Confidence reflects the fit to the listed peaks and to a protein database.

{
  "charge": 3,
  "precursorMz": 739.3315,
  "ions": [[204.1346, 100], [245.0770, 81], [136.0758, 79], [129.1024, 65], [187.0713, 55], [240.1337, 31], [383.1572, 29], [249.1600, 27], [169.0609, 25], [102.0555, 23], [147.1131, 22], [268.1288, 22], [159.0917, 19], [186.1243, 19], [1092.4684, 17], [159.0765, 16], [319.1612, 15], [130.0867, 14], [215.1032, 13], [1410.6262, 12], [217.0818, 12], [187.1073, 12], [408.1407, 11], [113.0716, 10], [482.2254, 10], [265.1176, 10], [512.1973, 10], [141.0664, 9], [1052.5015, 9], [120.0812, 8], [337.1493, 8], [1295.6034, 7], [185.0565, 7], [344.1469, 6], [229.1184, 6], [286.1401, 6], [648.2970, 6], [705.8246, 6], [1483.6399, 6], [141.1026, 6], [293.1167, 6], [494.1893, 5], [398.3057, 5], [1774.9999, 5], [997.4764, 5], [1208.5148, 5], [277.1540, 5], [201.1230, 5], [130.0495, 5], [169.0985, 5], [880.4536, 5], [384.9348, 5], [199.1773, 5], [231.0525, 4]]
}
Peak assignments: 147.1131 (y1 +K); 204.1346 (y2 +G); 319.1612 (y3 +D); 482.2254 (y4 +Y); 880.4536 (y7 +RIE); 1052.5015 (y9 +GD); 1295.6034 (y11 +GW); 1410.6262 (y12 +D); 705.8246 (y12++); 187.0713 (b2 +EG); 286.1401 (b3 +V); 129.1024 (y1-H2O); 130.0867 (y1-NH3); 186.1243 (y2-H2O); 187.1073 (y2-NH3); 169.0609 (b2-H2O); 268.1288 (b3-H2O); 383.1572 (b4-H2O); 512.1973 (b5-H2O); 102.0555 (a1); 159.0765 (a2); 201.1230 (internal ID-CO); 215.1032 (internal VD); 217.0818 (internal DE-CO); 229.1184 (internal ID); 245.0770 (internal DE); 249.1600 (internal YI-CO); 277.1540 (internal YI); 344.1469 (internal VDE); 408.1407 (internal DEY); 136.0758 (Imm-Y); 159.0917 (Imm-W)
Proposed peptide: EGVDEYIDGWGDRIEYDGK
Confidence: high, 99%
Modifications: none
Calculated mass: 2214.9706 Da
Intensity explained: 81%
Backbone bonds with an ion: 10 of 18
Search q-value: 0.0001
Observed mass: 2214.973 Da
Stretches of unproven order: E1-G2, D4-I7, G9-W10, G11-D12, R13-E15

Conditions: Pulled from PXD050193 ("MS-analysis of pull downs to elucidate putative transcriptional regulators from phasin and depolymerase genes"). Material from Cupriavidus necator H16 was analysed. Conditions of this sample: strain: Re2058/pCB113 (derived from H16); material: promoter pull-down eluate from crude protein extract; medium: mineral salts medium with canola oil and urea; treatment: promoter DNA pull-down. Enzymatic digestion was performed using trypsin. These spectra were measured on Q Exactive HF. Charge deconvolution was applied to those fragments whose charge was readable.